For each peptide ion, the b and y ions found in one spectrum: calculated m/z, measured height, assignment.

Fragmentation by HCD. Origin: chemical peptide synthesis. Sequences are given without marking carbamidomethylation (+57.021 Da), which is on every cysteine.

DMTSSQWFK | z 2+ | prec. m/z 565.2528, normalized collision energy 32
147.113 27 y1
247.075 39 b2
294.181 25 y2
348.122 9 b3
480.261 25 y3
608.319 8 y4
695.351 36 y5
782.383 59 y6
883.431 100 y7

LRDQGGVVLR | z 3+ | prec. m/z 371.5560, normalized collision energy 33
175.119 100 y1
194.139 3 y3 2+
270.192 9 b2
288.203 57 y2
385.219 20 b3
387.271 92 y3
486.340 20 y4
500.288 23 y9 2+
543.361 12 y5
570.299 8 b5
600.383 8 y6
627.321 50 b6
726.389 5 b7

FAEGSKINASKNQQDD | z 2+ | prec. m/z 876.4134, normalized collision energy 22
377.130 10 y3
619.232 25 y5
620.304 14 b6
688.352 15 b13 2+
702.839 28 y13 2+
733.388 31 b7
747.327 14 y6
752.381 32 b14 2+
767.361 27 y14 2+
809.895 100 b15 2+
834.359 25 y7
847.431 10 b8
905.396 13 y8
918.468 19 b9
1005.500 15 b10
1019.439 30 y9
1132.523 16 y10
1133.595 20 b11
1260.618 8 y11

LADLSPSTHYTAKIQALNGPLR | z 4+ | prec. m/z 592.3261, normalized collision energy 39
175.119 86 y1
185.128 91 b2
288.203 5 y2
300.155 86 b3
385.256 23 y3
442.277 95 y4
500.271 14 b5
527.967 9 y14 3+
556.320 91 y5
561.649 5 y15 3+
590.660 2 y16 3+
590.862 5 y11 2+
597.324 7 b6
623.011 16 y17 3+
641.385 7 y12 2+
652.022 7 y18 3+
661.350 5 b19 3+
669.404 61 y6
684.356 7 b7
693.357 2 b13 2+
722.917 18 y13 2+
740.441 100 y7
791.447 20 y14 2+
841.970 9 y15 2+
868.500 100 y8
885.487 14 y16 2+
934.013 25 y17 2+
977.529 11 y18 2+
981.584 52 y9
1109.679 18 y10
1180.716 25 y11
1281.764 39 y12
1444.827 25 y13